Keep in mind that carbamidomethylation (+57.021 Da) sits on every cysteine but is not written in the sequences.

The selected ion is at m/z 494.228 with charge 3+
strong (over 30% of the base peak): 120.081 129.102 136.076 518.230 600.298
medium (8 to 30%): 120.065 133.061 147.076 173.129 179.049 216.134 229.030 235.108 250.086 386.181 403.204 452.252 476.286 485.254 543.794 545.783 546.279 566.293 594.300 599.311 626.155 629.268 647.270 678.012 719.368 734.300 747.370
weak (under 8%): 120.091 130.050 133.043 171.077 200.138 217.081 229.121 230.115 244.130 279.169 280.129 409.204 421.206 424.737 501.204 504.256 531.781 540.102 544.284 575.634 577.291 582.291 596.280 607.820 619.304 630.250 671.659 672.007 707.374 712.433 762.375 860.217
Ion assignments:
133.061 → y1
403.204 → y3
518.230 → y4
647.270 → y5
734.300 → y6
200.138 → b2
600.298 → b6
747.370 → b7
386.181 → y3-17
501.204 → y4-17
629.268 → y5-18
630.250 → y5-17
582.291 → b6-18
719.368 → a7
120.081 → imm. F
Candidate: KALDGDFSEDNRN, 99%
Modified residues: none; Organism: Homo sapiens; Observed mass: 1479.662 Da; Residues the ladder does not order: K1-A2, L3-D6, N11-R12

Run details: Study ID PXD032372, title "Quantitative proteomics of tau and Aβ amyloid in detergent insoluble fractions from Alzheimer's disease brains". The sample was sourced from Homo sapiens. Peptides were produced with Lys-N as the protease. Instrument used: Orbitrap Eclipse. Fragmentation used: HCD.